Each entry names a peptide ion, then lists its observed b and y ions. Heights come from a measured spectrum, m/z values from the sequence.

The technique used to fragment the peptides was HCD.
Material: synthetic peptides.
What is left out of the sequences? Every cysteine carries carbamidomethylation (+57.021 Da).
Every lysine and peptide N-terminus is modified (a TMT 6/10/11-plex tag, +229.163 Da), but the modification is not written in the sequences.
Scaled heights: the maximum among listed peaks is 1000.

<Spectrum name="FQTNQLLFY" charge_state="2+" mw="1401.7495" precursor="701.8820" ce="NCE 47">
<peaks>
<Peak mz="182.081" intensity="140" assignment="y1"/>
<Peak mz="329.150" intensity="60" assignment="y2"/>
<Peak mz="377.239" intensity="680" assignment="b1"/>
<Peak mz="505.297" intensity="1000" assignment="b2"/>
<Peak mz="606.345" intensity="510" assignment="b3"/>
<Peak mz="720.388" intensity="950" assignment="b4"/>
<Peak mz="848.446" intensity="760" assignment="b5"/>
<Peak mz="961.530" intensity="70" assignment="b6"/>
</peaks>
</Spectrum>

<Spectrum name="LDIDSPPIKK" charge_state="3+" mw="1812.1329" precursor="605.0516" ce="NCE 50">
<peaks>
<Peak mz="343.254" intensity="220" assignment="b1"/>
<Peak mz="376.276" intensity="300" assignment="y1"/>
<Peak mz="458.281" intensity="1000" assignment="b2"/>
<Peak mz="472.339" intensity="80" assignment="y4^2"/>
<Peak mz="520.865" intensity="60" assignment="y5^2"/>
<Peak mz="564.381" intensity="20" assignment="y6^2"/>
<Peak mz="571.365" intensity="140" assignment="b3"/>
<Peak mz="686.392" intensity="630" assignment="b4"/>
<Peak mz="733.534" intensity="100" assignment="y2"/>
<Peak mz="773.424" intensity="160" assignment="b5"/>
<Peak mz="846.618" intensity="30" assignment="y3"/>
<Peak mz="870.477" intensity="30" assignment="b6"/>
<Peak mz="943.670" intensity="100" assignment="y4"/>
<Peak mz="1040.723" intensity="40" assignment="y5"/>
<Peak mz="1127.755" intensity="10" assignment="y6"/>
</peaks>
</Spectrum>

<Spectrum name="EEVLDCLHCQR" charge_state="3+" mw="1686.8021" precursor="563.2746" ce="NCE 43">
<peaks>
<Peak mz="175.119" intensity="570" assignment="y1"/>
<Peak mz="300.637" intensity="320" assignment="y4^2"/>
<Peak mz="303.178" intensity="160" assignment="y2"/>
<Peak mz="359.213" intensity="270" assignment="b1"/>
<Peak mz="463.208" intensity="550" assignment="y3"/>
<Peak mz="488.255" intensity="1000" assignment="b2"/>
<Peak mz="587.324" intensity="800" assignment="b3"/>
<Peak mz="600.267" intensity="580" assignment="y4"/>
<Peak mz="700.408" intensity="220" assignment="b4"/>
<Peak mz="713.351" intensity="120" assignment="y5"/>
<Peak mz="815.435" intensity="490" assignment="b5"/>
<Peak mz="873.382" intensity="110" assignment="y6"/>
<Peak mz="975.465" intensity="80" assignment="b6"/>
<Peak mz="988.409" intensity="50" assignment="y7"/>
</peaks>
</Spectrum>

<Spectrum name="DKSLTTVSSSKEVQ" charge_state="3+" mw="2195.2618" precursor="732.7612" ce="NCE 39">
<peaks>
<Peak mz="147.076" intensity="440" assignment="y1"/>
<Peak mz="246.145" intensity="120" assignment="y2"/>
<Peak mz="345.197" intensity="740" assignment="b1"/>
<Peak mz="351.731" intensity="190" assignment="b2^2"/>
<Peak mz="395.247" intensity="690" assignment="b3^2"/>
<Peak mz="410.242" intensity="20" assignment="y5^2"/>
<Peak mz="451.789" intensity="760" assignment="b4^2"/>
<Peak mz="502.313" intensity="1000" assignment="b5^2"/>
<Peak mz="552.837" intensity="980" assignment="b6^2"/>
<Peak mz="602.371" intensity="340" assignment="b7^2"/>
<Peak mz="645.887" intensity="220" assignment="b8^2"/>
<Peak mz="689.403" intensity="70" assignment="b9^2"/>
<Peak mz="702.455" intensity="90" assignment="b2"/>
<Peak mz="732.445" intensity="270" assignment="y4"/>
<Peak mz="732.919" intensity="70" assignment="b10^2"/>
<Peak mz="789.487" intensity="150" assignment="b3"/>
<Peak mz="819.477" intensity="350" assignment="y5"/>
<Peak mz="902.571" intensity="140" assignment="b4"/>
<Peak mz="906.509" intensity="210" assignment="y6"/>
<Peak mz="911.548" intensity="40" assignment="b11^2"/>
<Peak mz="926.543" intensity="50" assignment="y13^2"/>
<Peak mz="976.069" intensity="20" assignment="b12^2"/>
<Peak mz="993.541" intensity="340" assignment="y7"/>
<Peak mz="1003.619" intensity="110" assignment="b5"/>
<Peak mz="1092.610" intensity="100" assignment="y8"/>
<Peak mz="1104.667" intensity="70" assignment="b6"/>
<Peak mz="1193.657" intensity="80" assignment="y9"/>
<Peak mz="1203.735" intensity="70" assignment="b7"/>
<Peak mz="1290.767" intensity="40" assignment="b8"/>
<Peak mz="1294.705" intensity="60" assignment="y10"/>
<Peak mz="1377.799" intensity="20" assignment="b9"/>
<Peak mz="1464.831" intensity="40" assignment="b10"/>
<Peak mz="1494.821" intensity="20" assignment="y12"/>
</peaks>
</Spectrum>

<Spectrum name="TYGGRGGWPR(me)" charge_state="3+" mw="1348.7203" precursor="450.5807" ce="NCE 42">
<peaks>
<Peak mz="143.597" intensity="30" assignment="y2^2"/>
<Peak mz="189.135" intensity="1000" assignment="y1"/>
<Peak mz="286.187" intensity="730" assignment="y2"/>
<Peak mz="331.218" intensity="710" assignment="b1"/>
<Peak mz="382.716" intensity="100" assignment="b5^2"/>
<Peak mz="400.220" intensity="40" assignment="y7^2"/>
<Peak mz="428.730" intensity="80" assignment="y8^2"/>
<Peak mz="439.738" intensity="190" assignment="b7^2"/>
<Peak mz="472.267" intensity="110" assignment="y3"/>
<Peak mz="494.281" intensity="320" assignment="b2"/>
<Peak mz="510.262" intensity="170" assignment="y9^2"/>
<Peak mz="529.288" intensity="160" assignment="y4"/>
<Peak mz="532.777" intensity="100" assignment="b8^2"/>
<Peak mz="551.303" intensity="250" assignment="b3"/>
<Peak mz="586.310" intensity="600" assignment="y5"/>
<Peak mz="608.324" intensity="230" assignment="b4"/>
</peaks>
</Spectrum>

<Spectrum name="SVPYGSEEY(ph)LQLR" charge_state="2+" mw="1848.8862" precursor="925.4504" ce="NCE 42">
<peaks>
<Peak mz="175.119" intensity="270" assignment="y1"/>
<Peak mz="288.203" intensity="90" assignment="y2"/>
<Peak mz="317.202" intensity="1000" assignment="b1"/>
<Peak mz="416.271" intensity="410" assignment="b2"/>
<Peak mz="513.323" intensity="20" assignment="b3"/>
<Peak mz="529.346" intensity="40" assignment="y4"/>
<Peak mz="676.387" intensity="50" assignment="b4"/>
<Peak mz="733.408" intensity="50" assignment="b5"/>
<Peak mz="772.375" intensity="50" assignment="y5"/>
<Peak mz="820.440" intensity="30" assignment="b6"/>
<Peak mz="901.418" intensity="30" assignment="y6"/>
<Peak mz="949.483" intensity="40" assignment="b7"/>
<Peak mz="1078.525" intensity="60" assignment="b8"/>
<Peak mz="1117.493" intensity="20" assignment="y8"/>
<Peak mz="1174.514" intensity="50" assignment="y9"/>
<Peak mz="1321.555" intensity="20" assignment="b9"/>
<Peak mz="1434.630" intensity="80" assignment="y11"/>
</peaks>
</Spectrum>

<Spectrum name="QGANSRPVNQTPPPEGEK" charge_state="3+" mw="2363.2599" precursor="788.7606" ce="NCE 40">
<peaks>
<Peak mz="358.229" intensity="330" assignment="b1"/>
<Peak mz="376.276" intensity="560" assignment="y1"/>
<Peak mz="394.721" intensity="280" assignment="y5^2"/>
<Peak mz="415.250" intensity="120" assignment="b2"/>
<Peak mz="422.235" intensity="100" assignment="b6^2"/>
<Peak mz="443.248" intensity="600" assignment="y6^2"/>
<Peak mz="486.287" intensity="130" assignment="b3"/>
<Peak mz="491.774" intensity="150" assignment="y7^2"/>
<Peak mz="505.318" intensity="140" assignment="y2"/>
<Peak mz="562.340" intensity="660" assignment="y3"/>
<Peak mz="577.317" intensity="170" assignment="b9^2"/>
<Peak mz="600.330" intensity="280" assignment="b4"/>
<Peak mz="641.347" intensity="220" assignment="b10^2"/>
<Peak mz="687.362" intensity="150" assignment="b5"/>
<Peak mz="691.382" intensity="220" assignment="y4"/>
<Peak mz="691.871" intensity="230" assignment="b11^2"/>
<Peak mz="740.397" intensity="100" assignment="b12^2"/>
<Peak mz="788.435" intensity="1000" assignment="y5"/>
<Peak mz="788.923" intensity="160" assignment="b13^2"/>
<Peak mz="843.463" intensity="90" assignment="b6"/>
<Peak mz="885.488" intensity="960" assignment="y6"/>
<Peak mz="982.541" intensity="710" assignment="y7"/>
<Peak mz="1004.026" intensity="80" assignment="y17^2"/>
<Peak mz="1039.585" intensity="60" assignment="b8"/>
<Peak mz="1083.588" intensity="60" assignment="y8"/>
<Peak mz="1153.628" intensity="150" assignment="b9"/>
<Peak mz="1281.686" intensity="80" assignment="b10"/>
<Peak mz="1382.734" intensity="130" assignment="b11"/>
</peaks>
</Spectrum>

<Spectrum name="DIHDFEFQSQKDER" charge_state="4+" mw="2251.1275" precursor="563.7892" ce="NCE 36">
<peaks>
<Peak mz="175.119" intensity="220" assignment="y1"/>
<Peak mz="298.174" intensity="350" assignment="b3^2"/>
<Peak mz="304.162" intensity="590" assignment="y2"/>
<Peak mz="345.197" intensity="450" assignment="b1"/>
<Peak mz="355.687" intensity="1000" assignment="b4^2"/>
<Peak mz="388.727" intensity="10" assignment="y4^2"/>
<Peak mz="419.188" intensity="20" assignment="y3"/>
<Peak mz="429.221" intensity="160" assignment="b5^2"/>
<Peak mz="452.756" intensity="20" assignment="y5^2"/>
<Peak mz="458.281" intensity="530" assignment="b2"/>
<Peak mz="493.743" intensity="290" assignment="b6^2"/>
<Peak mz="496.272" intensity="150" assignment="y6^2"/>
<Peak mz="560.301" intensity="150" assignment="y7^2"/>
<Peak mz="567.277" intensity="60" assignment="b7^2"/>
<Peak mz="595.340" intensity="90" assignment="b3"/>
<Peak mz="598.958" intensity="70" assignment="y12^3"/>
<Peak mz="631.306" intensity="30" assignment="b8^2"/>
<Peak mz="633.836" intensity="440" assignment="y8^2"/>
<Peak mz="636.653" intensity="30" assignment="y13^3"/>
<Peak mz="650.332" intensity="20" assignment="b12^3"/>
<Peak mz="674.822" intensity="10" assignment="b9^2"/>
<Peak mz="693.346" intensity="10" assignment="b13^3"/>
<Peak mz="698.357" intensity="280" assignment="y9^2"/>
<Peak mz="710.367" intensity="150" assignment="b4"/>
<Peak mz="771.891" intensity="380" assignment="y10^2"/>
<Peak mz="829.405" intensity="360" assignment="y11^2"/>
<Peak mz="857.435" intensity="20" assignment="b5"/>
<Peak mz="986.478" intensity="50" assignment="b6"/>
<Peak mz="991.537" intensity="20" assignment="y6"/>
<Peak mz="1133.547" intensity="20" assignment="b7"/>
</peaks>
</Spectrum>

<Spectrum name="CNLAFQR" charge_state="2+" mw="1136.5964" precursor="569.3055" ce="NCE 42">
<peaks>
<Peak mz="175.119" intensity="1000" assignment="y1"/>
<Peak mz="303.178" intensity="110" assignment="y2"/>
<Peak mz="390.201" intensity="290" assignment="b1"/>
<Peak mz="450.246" intensity="100" assignment="y3"/>
<Peak mz="504.244" intensity="990" assignment="b2"/>
<Peak mz="521.283" intensity="140" assignment="y4"/>
<Peak mz="617.328" intensity="840" assignment="b3"/>
<Peak mz="634.367" intensity="100" assignment="y5"/>
<Peak mz="688.365" intensity="950" assignment="b4"/>
<Peak mz="748.410" intensity="160" assignment="y6"/>
<Peak mz="835.433" intensity="140" assignment="b5"/>
</peaks>
</Spectrum>

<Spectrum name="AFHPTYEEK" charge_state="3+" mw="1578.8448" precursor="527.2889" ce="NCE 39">
<peaks>
<Peak mz="293.171" intensity="150" assignment="b3^2"/>
<Peak mz="301.207" intensity="380" assignment="b1"/>
<Peak mz="341.697" intensity="20" assignment="b4^2"/>
<Peak mz="376.276" intensity="430" assignment="y1"/>
<Peak mz="392.221" intensity="80" assignment="b5^2"/>
<Peak mz="399.216" intensity="20" assignment="y4^2"/>
<Peak mz="448.276" intensity="1000" assignment="b2"/>
<Peak mz="498.266" intensity="50" assignment="y6^2"/>
<Peak mz="505.318" intensity="430" assignment="y2"/>
<Peak mz="538.274" intensity="30" assignment="b7^2"/>
<Peak mz="585.335" intensity="870" assignment="b3"/>
<Peak mz="634.361" intensity="440" assignment="y3"/>
<Peak mz="797.424" intensity="550" assignment="y4"/>
<Peak mz="898.472" intensity="280" assignment="y5"/>
<Peak mz="995.525" intensity="80" assignment="y6"/>
</peaks>
</Spectrum>

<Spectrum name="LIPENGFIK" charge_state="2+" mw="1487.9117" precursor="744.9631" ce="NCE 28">
<peaks>
<Peak mz="343.254" intensity="440" assignment="b1"/>
<Peak mz="376.276" intensity="180" assignment="y1"/>
<Peak mz="456.338" intensity="1000" assignment="b2"/>
<Peak mz="489.360" intensity="50" assignment="y2"/>
<Peak mz="517.298" intensity="40" assignment="y7^2"/>
<Peak mz="573.840" intensity="60" assignment="y8^2"/>
<Peak mz="636.428" intensity="20" assignment="y3"/>
<Peak mz="682.434" intensity="50" assignment="b4"/>
<Peak mz="693.450" intensity="50" assignment="y4"/>
<Peak mz="796.477" intensity="20" assignment="b5"/>
<Peak mz="807.493" intensity="60" assignment="y5"/>
<Peak mz="936.535" intensity="10" assignment="y6"/>
<Peak mz="1000.567" intensity="20" assignment="b7"/>
<Peak mz="1033.588" intensity="560" assignment="y7"/>
<Peak mz="1113.651" intensity="30" assignment="b8"/>
<Peak mz="1146.672" intensity="70" assignment="y8"/>
</peaks>
</Spectrum>

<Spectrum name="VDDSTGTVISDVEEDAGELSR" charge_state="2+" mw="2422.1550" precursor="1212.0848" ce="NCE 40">
<peaks>
<Peak mz="175.119" intensity="240" assignment="y1"/>
<Peak mz="262.151" intensity="60" assignment="y2"/>
<Peak mz="329.239" intensity="220" assignment="b1"/>
<Peak mz="375.235" intensity="200" assignment="y3"/>
<Peak mz="444.266" intensity="350" assignment="b2"/>
<Peak mz="504.278" intensity="30" assignment="y4"/>
<Peak mz="559.292" intensity="740" assignment="b3"/>
<Peak mz="561.299" intensity="100" assignment="y5"/>
<Peak mz="632.336" intensity="1000" assignment="y6"/>
<Peak mz="646.325" intensity="160" assignment="b4"/>
<Peak mz="747.372" intensity="280" assignment="b5"/>
<Peak mz="804.394" intensity="130" assignment="b6"/>
<Peak mz="876.406" intensity="130" assignment="y8"/>
<Peak mz="905.441" intensity="270" assignment="b7"/>
<Peak mz="1004.510" intensity="240" assignment="b8"/>
<Peak mz="1104.517" intensity="420" assignment="y10"/>
<Peak mz="1117.594" intensity="130" assignment="b9"/>
<Peak mz="1204.626" intensity="30" assignment="b10"/>
<Peak mz="1219.544" intensity="60" assignment="y11"/>
<Peak mz="1306.576" intensity="130" assignment="y12"/>
<Peak mz="1319.653" intensity="160" assignment="b11"/>
<Peak mz="1418.721" intensity="20" assignment="b12"/>
<Peak mz="1419.660" intensity="100" assignment="y13"/>
<Peak mz="1518.728" intensity="50" assignment="y14"/>
<Peak mz="1547.764" intensity="30" assignment="b13"/>
<Peak mz="1619.776" intensity="30" assignment="y15"/>
<Peak mz="1676.806" intensity="60" assignment="b14"/>
<Peak mz="1777.845" intensity="30" assignment="y17"/>
<Peak mz="1791.833" intensity="20" assignment="b15"/>
<Peak mz="1864.877" intensity="80" assignment="y18"/>
<Peak mz="1979.904" intensity="30" assignment="y19"/>
</peaks>
</Spectrum>